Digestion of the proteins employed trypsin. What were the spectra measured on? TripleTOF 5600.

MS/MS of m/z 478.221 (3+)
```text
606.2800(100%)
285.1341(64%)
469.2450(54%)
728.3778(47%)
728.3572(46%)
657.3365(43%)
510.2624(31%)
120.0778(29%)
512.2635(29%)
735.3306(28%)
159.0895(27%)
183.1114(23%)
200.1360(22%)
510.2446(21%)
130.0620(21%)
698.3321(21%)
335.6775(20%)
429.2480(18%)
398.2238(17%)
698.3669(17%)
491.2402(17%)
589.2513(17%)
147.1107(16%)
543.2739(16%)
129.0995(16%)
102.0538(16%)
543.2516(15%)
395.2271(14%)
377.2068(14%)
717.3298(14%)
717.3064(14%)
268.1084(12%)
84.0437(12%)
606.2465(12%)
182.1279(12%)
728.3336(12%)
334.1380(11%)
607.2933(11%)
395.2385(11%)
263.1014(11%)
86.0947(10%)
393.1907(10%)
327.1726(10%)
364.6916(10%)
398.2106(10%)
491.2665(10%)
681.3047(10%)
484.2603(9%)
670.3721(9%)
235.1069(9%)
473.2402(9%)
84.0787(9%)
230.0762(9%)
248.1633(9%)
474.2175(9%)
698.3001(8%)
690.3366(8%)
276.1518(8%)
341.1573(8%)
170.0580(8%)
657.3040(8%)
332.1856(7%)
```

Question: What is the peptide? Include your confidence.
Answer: {"FHINWEDNTEK": "high, 99%"}

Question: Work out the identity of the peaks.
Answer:
y5 606.2800
b2 285.1341
b4 512.2635
immonium W 159.0895
b5 698.3321
b3 398.2238
y4 491.2402
y5-NH3 589.2513
y1 147.1107
immonium E 102.0538
INWE internal 543.2516
y3 377.2068
y6-H2O 717.3064
immonium E-H2O 84.0437
immonium L/I 86.0947
b5-NH3 681.3047
y4-H2O 473.2402
y4-NH3 474.2175
y2 276.1518
b5-NH3++ 341.1573

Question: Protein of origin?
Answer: Histone chaperone ASF1A (ASF1A, Q9Y294), residues 149 to 159.

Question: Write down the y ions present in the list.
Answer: y1, y2, y3, y4 and y5.

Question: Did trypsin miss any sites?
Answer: None were missed.